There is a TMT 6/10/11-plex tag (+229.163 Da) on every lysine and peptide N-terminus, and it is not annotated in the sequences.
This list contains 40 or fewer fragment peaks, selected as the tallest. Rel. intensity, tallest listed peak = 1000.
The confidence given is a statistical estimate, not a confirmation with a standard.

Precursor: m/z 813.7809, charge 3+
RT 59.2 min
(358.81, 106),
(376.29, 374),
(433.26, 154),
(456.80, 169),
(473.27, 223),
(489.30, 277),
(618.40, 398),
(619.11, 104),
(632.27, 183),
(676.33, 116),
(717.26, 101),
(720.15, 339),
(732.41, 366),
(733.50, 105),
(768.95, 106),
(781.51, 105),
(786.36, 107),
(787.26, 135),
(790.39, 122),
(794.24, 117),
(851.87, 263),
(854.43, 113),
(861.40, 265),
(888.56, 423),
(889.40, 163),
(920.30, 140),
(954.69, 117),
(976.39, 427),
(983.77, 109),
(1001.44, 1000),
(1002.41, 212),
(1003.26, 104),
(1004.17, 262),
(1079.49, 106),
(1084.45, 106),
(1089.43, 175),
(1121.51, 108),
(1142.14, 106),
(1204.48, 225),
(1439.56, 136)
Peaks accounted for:
y_1+ +K: 376.29
y_2+ +L: 489.30
y_4+ +NE: 732.41
y_5+ +E: 861.40
y_6+ +D: 976.39
y_7+ +I: 1089.43
y_8+ +D: 1204.48
y_10++ +PH: 720.15
b_4+: 717.26
b_6+ +GN: 888.56
b_7+ +L: 1001.44
b_10++ +PHD: 676.33
b_12++ +ID: 790.39
b_13++ +E: 854.43
y_4+ isotope: 733.50
b_6+ isotope: 889.40
b_7+ isotope: 1002.41
Interpretation: QLFVGNLPHDIDENELK (very strong)
PTMs: only the fixed ones; Molecular formula: C104[13C]8H177N25[15N]2O33; Error: -0.1 ppm; Explained intensity: 58%; Cleavages seen: 10 of 16; Organism: Homo sapiens; Neutral mass: 2438.321 Da; Order not shown by the fragments: Q1-V4, G5-N6, P8-H9, N14-E15

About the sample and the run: Sample: Homo sapiens. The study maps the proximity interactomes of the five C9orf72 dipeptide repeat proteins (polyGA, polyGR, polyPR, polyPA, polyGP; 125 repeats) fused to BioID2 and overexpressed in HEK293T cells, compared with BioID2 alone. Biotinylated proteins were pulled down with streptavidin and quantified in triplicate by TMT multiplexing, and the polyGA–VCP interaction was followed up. Conditions of this sample: strain: HEK293T; material: cells; extract: streptavidin pull-down of biotinylated proteins; mixed conditions: BioID2 alone, BioID2-polyGP, -polyGA, -polyPA, -polyGR, -polyPR, pools. Enzyme: trypsin. Measured on Orbitrap Fusion Lumos (CID). Low-resolution MS/MS; allow 0.5 m/z on fragment masses.